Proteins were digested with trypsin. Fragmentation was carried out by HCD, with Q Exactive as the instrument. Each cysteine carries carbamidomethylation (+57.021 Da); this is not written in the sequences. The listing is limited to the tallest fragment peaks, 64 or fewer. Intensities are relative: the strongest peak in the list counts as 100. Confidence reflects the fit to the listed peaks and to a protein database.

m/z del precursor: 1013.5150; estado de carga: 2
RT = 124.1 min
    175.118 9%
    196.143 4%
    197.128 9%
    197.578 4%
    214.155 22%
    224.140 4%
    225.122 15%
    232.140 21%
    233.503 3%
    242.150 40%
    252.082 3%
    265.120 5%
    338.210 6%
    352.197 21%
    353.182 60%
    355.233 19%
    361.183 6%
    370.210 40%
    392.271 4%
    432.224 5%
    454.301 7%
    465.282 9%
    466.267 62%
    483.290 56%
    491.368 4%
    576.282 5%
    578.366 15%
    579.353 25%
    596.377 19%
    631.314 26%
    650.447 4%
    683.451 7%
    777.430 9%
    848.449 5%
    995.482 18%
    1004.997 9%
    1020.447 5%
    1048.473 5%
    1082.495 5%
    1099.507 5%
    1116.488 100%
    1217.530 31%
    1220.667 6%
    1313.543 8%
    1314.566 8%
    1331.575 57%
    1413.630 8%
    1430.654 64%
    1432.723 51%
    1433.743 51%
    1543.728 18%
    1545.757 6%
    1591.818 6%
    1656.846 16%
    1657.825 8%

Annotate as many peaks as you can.
y1	175.118
a2	214.155
b2-H2O	224.140
b2-NH3	225.122
y2	232.140
b2	242.150
b3-H2O	352.197
b3-NH3	353.182
int IQL	355.233
y3	361.183
b3	370.210
y4	432.224
int QLIV	454.301
b4-H2O	465.282
b4-NH3	466.267
b4	483.290
b5-H2O	578.366
b5-NH3	579.353
b5	596.377
y6	631.314
precursor-NH3 2+	1004.997
y11	1116.488
y12	1217.530
y13-NH3	1314.566
y13	1331.575
y14-NH3	1413.630
y14	1430.654
y15	1543.728

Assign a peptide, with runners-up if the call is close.
QIQLIVNTPSGEDAQAEGR, near certain, 99%

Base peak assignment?
It is y11 at m/z 1116.488: the last 11 residues (PSGEDAQAEGR), charge 1+.

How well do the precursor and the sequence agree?
With a calculated m/z of 1013.5136, the error comes to +1.4 ppm.

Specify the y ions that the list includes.
y1, y2, y3, y4, y6, y11, y12, y13, y14 and y15.